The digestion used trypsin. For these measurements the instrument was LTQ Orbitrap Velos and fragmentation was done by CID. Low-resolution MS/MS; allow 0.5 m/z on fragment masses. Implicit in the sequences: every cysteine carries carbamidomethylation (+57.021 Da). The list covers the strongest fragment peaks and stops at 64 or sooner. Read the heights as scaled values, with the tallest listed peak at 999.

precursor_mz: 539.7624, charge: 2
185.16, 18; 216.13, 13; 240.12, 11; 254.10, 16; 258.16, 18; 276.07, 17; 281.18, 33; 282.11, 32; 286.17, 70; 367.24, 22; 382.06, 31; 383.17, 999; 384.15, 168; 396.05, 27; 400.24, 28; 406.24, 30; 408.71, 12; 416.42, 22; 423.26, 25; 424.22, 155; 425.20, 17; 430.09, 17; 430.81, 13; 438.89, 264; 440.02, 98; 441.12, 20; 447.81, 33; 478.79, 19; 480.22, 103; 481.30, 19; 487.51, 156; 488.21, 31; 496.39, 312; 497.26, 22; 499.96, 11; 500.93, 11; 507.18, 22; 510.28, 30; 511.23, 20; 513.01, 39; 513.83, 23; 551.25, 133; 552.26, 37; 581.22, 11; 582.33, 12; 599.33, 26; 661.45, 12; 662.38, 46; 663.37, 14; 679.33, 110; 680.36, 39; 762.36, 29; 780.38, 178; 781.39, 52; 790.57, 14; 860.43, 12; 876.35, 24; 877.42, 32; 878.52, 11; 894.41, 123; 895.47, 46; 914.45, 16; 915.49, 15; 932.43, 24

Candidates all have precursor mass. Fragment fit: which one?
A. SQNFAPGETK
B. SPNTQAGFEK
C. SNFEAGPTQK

(B)
Matched b and y ions per candidate: 3 for A, 13 for B and 4 for C.

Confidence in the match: firm
Peak identities:
y3 +FEK 423.26
y4 +G 480.22
y5 +A 551.25
y6 +Q 679.33
y7 +T 780.38
y8 +N 894.41
y8^2 447.81
y9^2 +P 496.39
b4 400.24
b6 +QA 599.33
b9 +GFE 932.43
y3-NH3 406.24
y6-NH3 662.38
y7-H2O 762.36
y8-H2O 876.35
y8-NH3 877.42
y8-H2O^2 438.89
y9-H2O^2 487.51
b3-H2O 281.18
b4-H2O 382.06
b4-NH3 383.17
b5-H2O 510.28
b4-NH3+i 384.15
y4+i 481.30
y5+i 552.26
y6-NH3+i 663.37
y6+i 680.36
y7+i 781.39
y8-NH3+i 878.52
y8+i 895.47